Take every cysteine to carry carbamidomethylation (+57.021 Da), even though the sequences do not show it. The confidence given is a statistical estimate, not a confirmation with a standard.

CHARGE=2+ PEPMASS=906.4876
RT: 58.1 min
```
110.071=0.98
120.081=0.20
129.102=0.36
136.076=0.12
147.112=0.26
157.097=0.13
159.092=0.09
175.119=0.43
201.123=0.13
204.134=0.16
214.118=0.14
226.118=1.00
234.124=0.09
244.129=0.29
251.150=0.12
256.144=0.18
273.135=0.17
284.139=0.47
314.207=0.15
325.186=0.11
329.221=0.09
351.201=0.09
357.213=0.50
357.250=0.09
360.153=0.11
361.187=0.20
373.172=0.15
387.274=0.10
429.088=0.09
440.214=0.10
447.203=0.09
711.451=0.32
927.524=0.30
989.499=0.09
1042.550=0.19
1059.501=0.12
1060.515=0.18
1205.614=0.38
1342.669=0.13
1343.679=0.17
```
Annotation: 110.071 imm(H), 136.076 imm(Y), 175.119 y(1), 226.118 b(2)-H2O, 244.129 b(2), 251.150 internal IH, 325.186 internal PNL, 329.221 a(3), 357.213 b(3), 387.274 y(3), 711.451 y(6), 927.524 y(8), 1042.550 y(9), 1205.614 y(10), 1342.669 y(11), 1343.679 y(11) 13C
Top hit: [+43.0058]-SLIIHYDSEPNLLVR
Match confidence: firm
Modifications: carbamylation on the N-terminus
Chemical formula: C81H130N22O25
Monoisotopic mass: 1810.9577 Da
Source protein: AP-2 complex subunit alpha-1 (AP2A1, O95782)
Residues: 315-329
Measured neutral mass: 1810.961 Da
Order taken from the database: S1-L2, S8-E9, P10-L12, L13-V14

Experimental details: The biological material was derived from Homo sapiens. Sample details: clinical group: histologically normal; time: adult; material: CD4+ T cells; extract: basic reversed-phase peptide fractionation; method: basic reversed-phase fractionation, LTQ Orbitrap Velos; fraction: 20. Fragmentation: HCD.